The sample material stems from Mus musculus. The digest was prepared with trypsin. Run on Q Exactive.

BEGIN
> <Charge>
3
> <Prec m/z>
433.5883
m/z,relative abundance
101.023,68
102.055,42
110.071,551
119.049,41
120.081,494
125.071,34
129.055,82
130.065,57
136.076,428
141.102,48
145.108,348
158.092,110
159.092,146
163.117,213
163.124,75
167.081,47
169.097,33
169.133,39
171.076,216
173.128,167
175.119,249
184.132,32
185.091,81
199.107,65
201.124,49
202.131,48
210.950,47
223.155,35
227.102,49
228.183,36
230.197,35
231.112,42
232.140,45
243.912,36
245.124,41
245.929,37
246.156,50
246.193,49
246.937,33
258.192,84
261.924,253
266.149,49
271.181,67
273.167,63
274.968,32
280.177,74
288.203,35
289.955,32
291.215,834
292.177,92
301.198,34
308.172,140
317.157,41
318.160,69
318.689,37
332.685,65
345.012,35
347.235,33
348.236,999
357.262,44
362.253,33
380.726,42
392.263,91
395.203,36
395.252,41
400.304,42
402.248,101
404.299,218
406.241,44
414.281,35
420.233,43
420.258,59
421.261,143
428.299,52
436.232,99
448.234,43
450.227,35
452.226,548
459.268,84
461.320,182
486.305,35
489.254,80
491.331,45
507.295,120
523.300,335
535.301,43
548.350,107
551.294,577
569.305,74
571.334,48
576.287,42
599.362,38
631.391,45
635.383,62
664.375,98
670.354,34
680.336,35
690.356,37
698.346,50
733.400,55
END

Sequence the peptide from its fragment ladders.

The precursor sits at m/z 433.5883 with charge 3+, so the neutral mass is 1297.743 Da.

y series, read from the C-terminus, starting from water plus a proton (19.018):
y1 291.215: +272.197 = K(+144.10)
y2 348.236: +57.021 = G
y3 461.320: +113.084 = L/I
y4 548.350: +87.030 = S
y5 635.383: +87.033 = S
Final y -> MH+: 663.37 = a stretch that the mass alone does not identify

b series, read from the N-terminus, beginning at a proton (1.007):
b1 308.172: +307.165 = Y with the terminal +144.10
b2 395.203: +87.031 = S
b3 452.226: +57.023 = G
b4 551.294: +99.068 = V
b5 664.375: +113.081 = L/I

Peptide matched to the spectrum: (+144.10)-YSGVLSSIGK(+144.10), computed mass 1297.749 Da. The ladders do not distinguish L from I.

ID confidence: firm, 99%
Ion assignments: 136.08 immonium Y; 145.11 tag ion; 280.18 a1; 291.22 y1; 308.17 b1; 348.24 y2; 395.20 b2; 452.23 b3; 461.32 y3; 523.30 a4; 548.35 y4; 551.29 b4; 635.38 y5; 664.38 b5; 733.40 b6-H2O